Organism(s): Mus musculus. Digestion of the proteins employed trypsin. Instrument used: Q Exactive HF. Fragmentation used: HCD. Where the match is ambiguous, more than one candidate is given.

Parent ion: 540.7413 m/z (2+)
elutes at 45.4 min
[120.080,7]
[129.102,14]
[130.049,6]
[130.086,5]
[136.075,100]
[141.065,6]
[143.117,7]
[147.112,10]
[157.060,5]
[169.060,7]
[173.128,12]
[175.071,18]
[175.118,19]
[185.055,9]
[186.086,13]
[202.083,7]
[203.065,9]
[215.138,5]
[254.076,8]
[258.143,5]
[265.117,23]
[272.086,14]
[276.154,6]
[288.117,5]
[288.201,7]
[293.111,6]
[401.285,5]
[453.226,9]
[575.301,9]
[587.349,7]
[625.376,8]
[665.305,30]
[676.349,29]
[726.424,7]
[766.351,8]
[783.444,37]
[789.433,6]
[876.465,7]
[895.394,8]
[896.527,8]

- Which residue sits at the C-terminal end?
  R = arginine.

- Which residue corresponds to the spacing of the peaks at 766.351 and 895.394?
  Delta = 129.043; match: glutamate (E) (residue mass 129.043).

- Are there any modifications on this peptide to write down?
  No modifications to list.

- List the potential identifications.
  ANETPDFMR [very strong, 99%]

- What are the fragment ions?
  {"120.080": "immonium F", "169.060": "b2-NH3", "175.118": "y1", "186.086": "b2", "453.226": "y3", "665.305": "y5", "766.351": "y6", "895.394": "y7"}

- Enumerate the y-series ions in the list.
  y1, y3, y5, y6 and y7.